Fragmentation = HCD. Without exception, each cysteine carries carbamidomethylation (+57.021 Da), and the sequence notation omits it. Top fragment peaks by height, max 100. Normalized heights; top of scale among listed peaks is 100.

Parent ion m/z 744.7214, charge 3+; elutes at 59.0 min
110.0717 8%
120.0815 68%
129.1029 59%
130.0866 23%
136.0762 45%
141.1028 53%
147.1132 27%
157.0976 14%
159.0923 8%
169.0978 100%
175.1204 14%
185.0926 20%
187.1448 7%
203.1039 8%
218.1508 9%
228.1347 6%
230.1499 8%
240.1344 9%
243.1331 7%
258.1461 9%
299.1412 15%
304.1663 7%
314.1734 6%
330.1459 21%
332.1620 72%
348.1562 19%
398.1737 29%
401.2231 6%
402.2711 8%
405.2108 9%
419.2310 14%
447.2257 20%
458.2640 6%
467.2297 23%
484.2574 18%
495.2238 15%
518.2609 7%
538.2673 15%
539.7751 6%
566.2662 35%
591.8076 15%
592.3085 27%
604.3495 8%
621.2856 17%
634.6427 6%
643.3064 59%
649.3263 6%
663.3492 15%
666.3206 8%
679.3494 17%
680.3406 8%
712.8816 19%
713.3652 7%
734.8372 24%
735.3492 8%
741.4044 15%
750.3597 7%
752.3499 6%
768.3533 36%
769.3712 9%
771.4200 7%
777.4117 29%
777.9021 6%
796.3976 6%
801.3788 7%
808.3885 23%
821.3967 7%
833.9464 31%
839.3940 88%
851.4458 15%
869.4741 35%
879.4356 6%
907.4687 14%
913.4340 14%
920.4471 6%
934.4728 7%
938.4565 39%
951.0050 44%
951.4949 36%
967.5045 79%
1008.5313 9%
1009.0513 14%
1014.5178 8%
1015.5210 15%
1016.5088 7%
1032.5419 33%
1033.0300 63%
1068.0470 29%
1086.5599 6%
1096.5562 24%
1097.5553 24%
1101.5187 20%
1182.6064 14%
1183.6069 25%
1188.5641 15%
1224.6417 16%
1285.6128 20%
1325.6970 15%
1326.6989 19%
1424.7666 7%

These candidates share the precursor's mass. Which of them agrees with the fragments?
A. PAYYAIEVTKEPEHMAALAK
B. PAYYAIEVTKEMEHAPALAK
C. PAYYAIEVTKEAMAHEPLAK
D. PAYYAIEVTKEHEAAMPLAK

Candidate A.

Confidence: high
Fragment ions: 110.0717: Imm-H; 129.1029: y1-H2O; 130.0866: y1-NH3; 136.0762: Imm-Y; 141.1028: a2; 147.1132: y1; 169.0978: b2; 218.1508: y2; 230.1499: internal-TK; 240.1344: internal-KE-H2O; 243.1331: internal-IE; 258.1461: internal-KE; 304.1663: a3; 314.1734: internal-AIE; 332.1620: b3; 398.1737: internal-AYY; 402.2711: y4; 458.2640: internal-EVTK; 467.2297: a4; 484.2574: y9²⁺; 495.2238: b4; 538.2673: a5; 539.7751: y10-H2O²⁺; 566.2662: b5; 604.3495: y6; 663.3492: y12²⁺; 679.3494: b6; 712.8816: y13²⁺; 741.4044: y7; 777.4117: y14²⁺; 808.3885: b7; 833.9464: y15²⁺; 869.4741: y16²⁺; 907.4687: b8; 951.0050: y17²⁺; 967.5045: y9; 1032.5419: y18²⁺; 1068.0470: y19²⁺; 1096.5562: y10; 1097.5553: y10 iso1; 1224.6417: y11; 1325.6970: y12; 1326.6989: y12 iso1; 1424.7666: y13